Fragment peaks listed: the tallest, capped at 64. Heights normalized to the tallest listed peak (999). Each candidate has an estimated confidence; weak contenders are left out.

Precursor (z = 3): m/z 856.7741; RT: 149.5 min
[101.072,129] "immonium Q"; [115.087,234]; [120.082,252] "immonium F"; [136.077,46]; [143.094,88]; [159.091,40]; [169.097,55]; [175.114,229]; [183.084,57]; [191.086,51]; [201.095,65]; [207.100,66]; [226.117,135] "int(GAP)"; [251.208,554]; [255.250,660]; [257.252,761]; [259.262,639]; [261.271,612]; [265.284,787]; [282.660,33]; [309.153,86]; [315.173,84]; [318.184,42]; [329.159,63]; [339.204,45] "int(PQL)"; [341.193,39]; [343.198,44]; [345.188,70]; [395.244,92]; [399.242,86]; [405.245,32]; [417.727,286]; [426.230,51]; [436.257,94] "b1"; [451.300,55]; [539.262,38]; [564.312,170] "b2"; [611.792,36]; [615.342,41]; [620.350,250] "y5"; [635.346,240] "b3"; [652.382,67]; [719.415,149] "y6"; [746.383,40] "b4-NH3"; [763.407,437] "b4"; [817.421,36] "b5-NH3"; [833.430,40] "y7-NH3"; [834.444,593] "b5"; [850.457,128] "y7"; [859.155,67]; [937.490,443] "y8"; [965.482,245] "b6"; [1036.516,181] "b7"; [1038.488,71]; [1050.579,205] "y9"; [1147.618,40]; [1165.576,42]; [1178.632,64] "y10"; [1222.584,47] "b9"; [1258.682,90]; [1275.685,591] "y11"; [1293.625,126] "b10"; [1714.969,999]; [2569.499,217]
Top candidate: (tmtpro)-MQAQAMAEGAPQLSMVGLFQR (very strong)
Mods: a TMTpro tag on the N-terminus
Molecular formula: C104[13C]7H183N29[15N]2O32S3
Calculated mass: 2567.2983 Da
Precursor mass error: +0.8 ppm
Matched intensity: 38%
Bonds covered: 15 of 20
Neutral mass: 2567.300 Da
Order taken from the database: E8-G9, G17-R21

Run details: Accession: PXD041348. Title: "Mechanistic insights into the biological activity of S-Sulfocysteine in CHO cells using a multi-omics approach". Sample: Cricetulus griseus. Experimental condition: run type: fraction series; strain: CHO-K1 GS; material: cells; extract: tryptic peptides, high pH reversed-phase fraction; fraction: fraction 4. Proteolysis: trypsin. Recorded on timsTOF Pro.